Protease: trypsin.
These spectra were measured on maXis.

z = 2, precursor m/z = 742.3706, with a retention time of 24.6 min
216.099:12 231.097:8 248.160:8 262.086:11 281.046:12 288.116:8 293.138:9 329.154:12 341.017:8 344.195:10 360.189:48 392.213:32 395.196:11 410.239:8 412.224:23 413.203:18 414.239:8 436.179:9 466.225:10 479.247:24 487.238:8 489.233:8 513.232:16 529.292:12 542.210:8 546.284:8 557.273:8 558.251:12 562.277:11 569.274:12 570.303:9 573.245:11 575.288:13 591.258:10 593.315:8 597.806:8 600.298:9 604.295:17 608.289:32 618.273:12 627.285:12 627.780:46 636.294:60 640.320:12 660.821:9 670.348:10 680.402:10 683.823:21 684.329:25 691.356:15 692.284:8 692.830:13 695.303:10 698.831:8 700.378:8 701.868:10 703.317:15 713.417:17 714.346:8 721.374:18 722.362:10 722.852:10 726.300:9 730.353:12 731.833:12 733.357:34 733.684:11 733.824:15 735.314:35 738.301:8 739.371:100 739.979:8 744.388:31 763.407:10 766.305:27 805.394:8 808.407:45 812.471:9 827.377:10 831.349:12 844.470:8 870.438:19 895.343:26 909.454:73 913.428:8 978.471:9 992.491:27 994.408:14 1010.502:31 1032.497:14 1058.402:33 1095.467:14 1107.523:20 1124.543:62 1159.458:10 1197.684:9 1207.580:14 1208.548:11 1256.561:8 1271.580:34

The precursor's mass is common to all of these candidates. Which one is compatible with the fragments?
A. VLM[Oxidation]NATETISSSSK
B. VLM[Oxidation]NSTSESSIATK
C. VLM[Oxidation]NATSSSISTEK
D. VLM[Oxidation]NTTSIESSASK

Choice D, VLM[Oxidation]NTTSIESSASK.

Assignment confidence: secure
Assignments:
m/z 392.213: y4
m/z 479.247: y5
m/z 608.289: y6
m/z 721.374: y7
m/z 808.407: y8
m/z 909.454: y9
m/z 1010.502: y10
m/z 1124.543: y11
m/z 1271.580: y12
m/z 636.294: y12^2+
m/z 692.830: y13^2+
m/z 575.288: b5
m/z 591.258: y6-17
m/z 992.491: y10-18
m/z 1107.523: y11-17
m/z 1207.580: y12-64
m/z 604.295: y12-64^2+
m/z 627.285: y12-18^2+
m/z 627.780: y12-17^2+
m/z 684.329: y13-17^2+
m/z 410.239: b4-64
m/z 557.273: b5-18
m/z 216.099: int(NT)
m/z 262.086: int(M[Oxidation]N)